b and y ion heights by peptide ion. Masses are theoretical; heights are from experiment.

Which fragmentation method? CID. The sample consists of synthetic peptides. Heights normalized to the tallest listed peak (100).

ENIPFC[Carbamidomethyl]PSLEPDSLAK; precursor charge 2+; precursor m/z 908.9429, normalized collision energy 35
```
331.234		1 (y3)
357.177		3 (b3)
418.266		2 (y4)
436.740		1 (y8(2+))
454.230		1 (b4)
480.256		1 (y9(2+))
533.293		1 (y5)
601.298		2 (b5)
608.798		4 (y11(2+))
630.346		15 (y6)
682.332		1 (y12(2+))
730.858		100 (y13(2+))
759.388		9 (y7)
761.329		10 (b6)
787.400		14 (y14(2+))
844.422		2 (y15(2+))
858.381		1 (b7)
872.472		1 (y8)
945.413		1 (b8)
959.504		2 (y9)
1056.557		35 (y10)
1058.498		7 (b9)
1187.540		6 (b10)
1216.588		8 (y11)
1284.593		1 (b11)
1363.656		1 (y12)
1399.620		1 (b12)
1460.709		24 (y13)
1486.652		1 (b13)
1573.793		1 (y14)
1599.736		1 (b14)
1670.773		1 (b15)
1687.836		1 (y15)
```

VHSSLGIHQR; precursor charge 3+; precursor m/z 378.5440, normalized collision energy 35
```
175.119		2 (y1)
220.622		19 (y3(2+))
237.135		28 (b2)
277.164		2 (y4(2+))
291.156		1 (b6(2+))
303.178		9 (y2)
305.675		8 (y5(2+))
324.167		2 (b3)
347.698		1 (b7(2+))
362.217		5 (y6(2+))
405.733		13 (y7(2+))
411.199		1 (b4)
416.227		2 (b8(2+))
440.236		23 (y3)
449.249		100 (y8(2+))
480.257		1 (b9(2+))
517.778		12 (y9(2+))
524.283		1 (b5)
553.320		2 (y4)
581.304		4 (b6)
610.342		8 (y5)
694.388		3 (b7)
723.426		1 (y6)
810.458		1 (y7)
831.447		1 (b8)
897.490		1 (y8)
```

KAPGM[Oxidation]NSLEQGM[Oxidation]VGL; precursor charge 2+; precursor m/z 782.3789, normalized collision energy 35
```
288.192		5 (y3)
297.192		1 (b3)
354.214		1 (b4)
408.208		1 (b8(2+))
435.227		2 (y4)
492.249		8 (y5)
501.249		3 (b5)
536.758		1 (b10(2+))
565.269		2 (b11(2+))
615.292		6 (b6)
620.307		17 (y6)
638.787		38 (b12(2+))
688.321		100 (b13(2+))
702.324		7 (b7)
716.832		36 (b14(2+))
749.350		14 (y7)
815.408		21 (b8)
862.434		4 (y8)
944.451		34 (b9)
949.466		2 (y9)
1063.509		4 (y10)
1072.509		29 (b10)
1129.531		5 (b11)
1210.544		1 (y11)
1267.566		1 (y12)
1276.566		16 (b12)
1364.618		44 (y13)
1375.634		1 (b13)
1432.656		1 (b14)
1435.656		1 (y14)
```

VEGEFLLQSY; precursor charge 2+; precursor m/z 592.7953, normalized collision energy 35
```
182.081		20 (y1)
229.118		2 (b2)
269.113		23 (y2)
286.140		1 (b3)
397.172		24 (y3)
415.182		6 (b4)
510.256		85 (y4)
562.251		19 (b5)
623.340		14 (y5)
675.335		100 (b6)
770.408		11 (y6)
788.419		33 (b7)
899.451		1 (y7)
916.477		32 (b8)
956.472		2 (y8)
1003.509		28 (b9)
1085.515		1 (y9)
```

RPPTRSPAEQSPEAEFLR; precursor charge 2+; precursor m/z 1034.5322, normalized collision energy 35
```
351.214		1 (b3)
435.271		6 (y3)
452.262		1 (b4)
496.767		1 (b9(2+))
564.314		1 (y4)
603.293		1 (y10(2+))
604.313		1 (b11(2+))
608.363		3 (b5)
635.351		12 (y5)
652.839		1 (b12(2+))
687.338		1 (y12(2+))
695.395		1 (b6)
717.360		2 (b13(2+))
752.879		1 (b14(2+))
764.394		1 (y6)
792.448		1 (b7)
808.905		2 (y14(2+))
817.400		3 (b15(2+))
859.429		1 (y15(2+))
861.446		4 (y7)
863.485		2 (b8)
907.955		6 (y16(2+))
947.476		24 (b17(2+))
948.479		8 (y8)
956.482		100 (y17(2+))
992.527		8 (b9)
1076.537		12 (y9)
1120.586		4 (b10)
1205.580		2 (y10)
1207.618		1 (b11)
1276.617		1 (y11)
1304.671		3 (b12)
1373.670		5 (y12)
1433.713		9 (b13)
1460.702		10 (y13)
1504.750		1 (b14)
1616.803		2 (y14)
1633.793		1 (b15)
1717.850		1 (y15)
1780.861		1 (b16)
1814.903		5 (y16)
1893.945		2 (b17)
1911.956		1 (y17)
```

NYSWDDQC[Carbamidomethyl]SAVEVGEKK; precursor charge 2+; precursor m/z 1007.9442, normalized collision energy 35
```
365.146		6 (b3)
404.250		4 (y3)
461.272		42 (y4)
473.764		3 (y9(2+))
551.225		3 (b4)
560.340		25 (y5)
666.252		20 (b5)
675.322		27 (y12(2+))
689.383		44 (y6)
781.279		25 (b6)
788.451		56 (y7)
825.875		34 (y14(2+))
859.488		19 (y8)
869.391		100 (y15(2+))
909.337		13 (b7)
934.891		24 (b16(2+))
946.520		33 (y9)
950.923		22 (y16(2+))
1106.551		33 (y10)
1156.400		13 (b9)
1227.437		19 (b10)
1234.610		73 (y11)
1326.505		22 (b11)
1349.637		32 (y12)
1455.548		10 (b12)
1464.663		45 (y13)
1554.617		16 (b13)
1611.638		6 (b14)
1650.743		12 (y14)
1737.775		12 (y15)
1740.681		19 (b15)
1900.838		4 (y16)
```

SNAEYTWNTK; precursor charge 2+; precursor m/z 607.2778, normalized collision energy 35
```
202.082		17 (b2)
248.160		4 (y2)
273.119		16 (b3)
325.169		1 (y5(2+))
362.203		16 (y3)
402.162		20 (b4)
406.701		1 (y6(2+))
471.222		1 (y7(2+))
506.740		7 (y8(2+))
548.283		38 (y4)
563.762		5 (y9(2+))
565.225		21 (b5)
649.330		61 (y5)
666.273		9 (b6)
812.394		100 (y6)
852.352		6 (b7)
941.436		44 (y7)
966.395		5 (b8)
1012.473		53 (y8)
1067.443		4 (b9)
1126.516		1 (y9)
```

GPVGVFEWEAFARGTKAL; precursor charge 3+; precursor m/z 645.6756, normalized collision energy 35
```
203.139		1 (y2)
245.155		1 (y5(2+))
254.150		3 (b3)
311.171		2 (b4)
323.206		1 (y6(2+))
331.234		1 (y3)
358.724		1 (y7(2+))
410.240		8 (b5)
432.259		2 (y8(2+))
432.282		2 (y4)
467.777		3 (y9(2+))
489.303		1 (y5)
532.298		3 (y10(2+))
557.308		3 (b6)
625.338		10 (y11(2+))
645.404		1 (y6)
686.351		2 (b7)
689.859		13 (y12(2+))
716.441		1 (y7)
723.862		1 (b13(2+))
752.373		1 (b14(2+))
763.394		81 (y13(2+))
802.896		1 (b15(2+))
812.928		21 (y14(2+))
841.438		100 (y15(2+))
863.510		1 (y8)
866.944		2 (b16(2+))
872.430		1 (b8)
890.973		32 (y16(2+))
902.462		2 (b17(2+))
934.547		1 (y9)
939.499		1 (y17(2+))
1001.473		1 (b9)
1063.589		1 (y10)
1072.510		1 (b10)
1219.578		1 (b11)
1249.669		1 (y11)
1290.615		1 (b12)
1446.716		1 (b13)
1525.780		1 (y13)
1604.786		1 (b15)
```

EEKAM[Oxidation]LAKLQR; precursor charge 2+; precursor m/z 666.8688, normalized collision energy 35
```
259.092		3 (b2)
303.134		11 (b5(2+))
303.178		11 (y2)
308.200		1 (y5(2+))
364.742		1 (y6(2+))
387.187		4 (b3)
395.194		1 (b7(2+))
416.262		31 (y3)
438.260		4 (y7(2+))
458.225		9 (b4)
459.242		3 (b8(2+))
473.779		13 (y8(2+))
537.826		100 (y9(2+))
544.357		39 (y4)
579.813		2 (b10(2+))
602.348		37 (y10(2+))
605.260		11 (b5)
615.394		43 (y5)
718.344		5 (b6)
728.478		32 (y6)
789.381		6 (b7)
875.513		27 (y7)
917.476		13 (b8)
946.550		40 (y8)
1030.560		5 (b9)
1074.645		11 (y9)
1158.619		10 (b10)
1203.688		10 (y10)
```

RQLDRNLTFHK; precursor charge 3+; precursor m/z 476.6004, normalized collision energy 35
```
143.087		1 (b2(2+))
147.113		2 (y1)
216.124		1 (y3(2+))
257.143		1 (b4(2+))
284.172		1 (y2)
285.167		1 (b2)
323.190		1 (y5(2+))
335.193		2 (b5(2+))
380.211		1 (y6(2+))
392.215		1 (b6(2+))
398.251		1 (b3)
431.240		1 (y3)
458.262		5 (y7(2+))
499.281		2 (b8(2+))
513.278		8 (b4)
532.288		1 (y4)
572.815		13 (b9(2+))
636.346		1 (y10(2+))
641.344		100 (b10(2+))
645.372		1 (y5)
669.379		1 (b5)
759.415		1 (y6)
783.422		1 (b6)
915.516		1 (y7)
997.554		1 (b8)
1143.627		1 (y9)
1144.622		1 (b9)
```